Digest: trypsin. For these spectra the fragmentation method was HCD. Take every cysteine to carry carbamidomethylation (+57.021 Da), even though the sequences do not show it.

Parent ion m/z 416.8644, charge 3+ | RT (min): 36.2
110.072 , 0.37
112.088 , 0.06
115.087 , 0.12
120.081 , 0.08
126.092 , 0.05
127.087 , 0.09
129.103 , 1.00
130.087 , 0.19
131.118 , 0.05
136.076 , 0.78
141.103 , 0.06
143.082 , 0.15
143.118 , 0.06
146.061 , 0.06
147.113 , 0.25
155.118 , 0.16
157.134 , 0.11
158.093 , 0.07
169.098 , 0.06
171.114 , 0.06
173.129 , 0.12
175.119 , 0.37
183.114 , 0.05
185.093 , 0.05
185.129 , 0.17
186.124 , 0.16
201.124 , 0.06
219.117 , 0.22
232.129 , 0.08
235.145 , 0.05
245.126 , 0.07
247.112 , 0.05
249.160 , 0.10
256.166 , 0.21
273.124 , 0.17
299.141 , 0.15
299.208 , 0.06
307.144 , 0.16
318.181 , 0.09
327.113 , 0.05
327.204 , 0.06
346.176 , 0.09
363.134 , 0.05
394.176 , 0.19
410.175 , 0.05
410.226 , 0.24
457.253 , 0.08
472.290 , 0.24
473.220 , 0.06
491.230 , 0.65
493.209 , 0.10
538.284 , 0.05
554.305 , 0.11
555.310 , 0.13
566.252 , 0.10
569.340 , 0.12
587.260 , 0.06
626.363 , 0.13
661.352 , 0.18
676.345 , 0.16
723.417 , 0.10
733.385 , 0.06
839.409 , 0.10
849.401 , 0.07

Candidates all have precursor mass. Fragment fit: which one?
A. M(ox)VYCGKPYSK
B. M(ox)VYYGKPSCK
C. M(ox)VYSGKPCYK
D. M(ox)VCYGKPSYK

Option B. Match counts for b and y ions: 4 for A, 8 for B, 4 for C and 2 for D.

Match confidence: 0.99
What each peak is:
y1-H2O	129.103
y1-NH3	130.087
immonium Y	136.076
y1	147.113
b2-CH4SO	183.114
a2	219.117
b2	247.112
y2	307.144
b3-CH4SO	346.176
y3	394.176
b3	410.175
y4-H2O	473.220
y4	491.230
y6	676.345
y7	839.409